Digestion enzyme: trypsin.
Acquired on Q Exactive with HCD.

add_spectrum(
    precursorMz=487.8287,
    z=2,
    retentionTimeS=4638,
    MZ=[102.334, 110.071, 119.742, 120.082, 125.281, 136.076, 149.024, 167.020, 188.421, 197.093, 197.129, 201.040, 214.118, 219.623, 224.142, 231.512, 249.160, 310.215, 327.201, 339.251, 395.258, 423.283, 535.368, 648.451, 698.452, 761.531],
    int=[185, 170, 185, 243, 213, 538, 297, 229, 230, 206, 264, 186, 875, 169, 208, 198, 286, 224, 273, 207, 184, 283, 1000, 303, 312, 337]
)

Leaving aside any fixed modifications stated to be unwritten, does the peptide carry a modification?
Yes; a heavy SILAC label on K9.

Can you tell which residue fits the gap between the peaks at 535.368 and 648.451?
The match is leucine or isoleucine (L/I): gap 113.083, residue mass 113.084.

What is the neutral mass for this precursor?
973.643 Da = 2 × (m/z − 1.00728).

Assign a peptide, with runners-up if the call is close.
VNIIPVIAK[Label:13C(6)15N(2)]
Certainty: very high, 99%

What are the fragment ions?
- 197.093: b2-17
- 197.129: int. PV
- 214.118: b2
- 327.201: b3
- 535.368: y5
- 648.451: y6
- 761.531: y7